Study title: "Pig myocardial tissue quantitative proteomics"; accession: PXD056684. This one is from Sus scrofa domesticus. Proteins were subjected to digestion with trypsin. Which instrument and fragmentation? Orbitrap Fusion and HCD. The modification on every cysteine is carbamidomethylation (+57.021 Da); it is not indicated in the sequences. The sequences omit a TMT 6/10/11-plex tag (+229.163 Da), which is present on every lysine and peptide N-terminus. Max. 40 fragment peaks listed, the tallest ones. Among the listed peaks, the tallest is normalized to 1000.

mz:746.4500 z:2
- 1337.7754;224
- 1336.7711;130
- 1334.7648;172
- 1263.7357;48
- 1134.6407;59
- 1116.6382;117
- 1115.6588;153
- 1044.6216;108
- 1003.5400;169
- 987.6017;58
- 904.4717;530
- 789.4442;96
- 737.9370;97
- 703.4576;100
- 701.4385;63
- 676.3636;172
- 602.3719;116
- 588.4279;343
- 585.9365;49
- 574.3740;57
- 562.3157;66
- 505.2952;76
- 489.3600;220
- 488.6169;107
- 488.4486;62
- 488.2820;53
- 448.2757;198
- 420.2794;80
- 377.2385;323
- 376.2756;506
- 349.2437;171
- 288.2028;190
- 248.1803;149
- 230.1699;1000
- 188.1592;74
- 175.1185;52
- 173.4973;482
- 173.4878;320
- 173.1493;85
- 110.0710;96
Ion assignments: y1 +K at 376.28, y2 +L at 489.36, y3 +V at 588.43, y4 +D at 703.46, y7 +GNL at 987.60, y8 +G at 1044.62, y9 +A at 1115.66, b1 +F at 377.24, b2 +A at 448.28, b3 +G at 505.30, b4 +G at 562.32, b5 +N at 676.36, b6 +L at 789.44, b7 +D at 904.47, b8 +V at 1003.54, a1 at 349.24, a2 at 420.28, prec-NH3++ at 737.94, tag ion at 230.17
Plausible peptides:
  FAGGNLDVLK - 99%
PTMs: only the fixed ones | Share of listed intensity explained: 62% | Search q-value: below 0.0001 | Observed mass: 1490.885 Da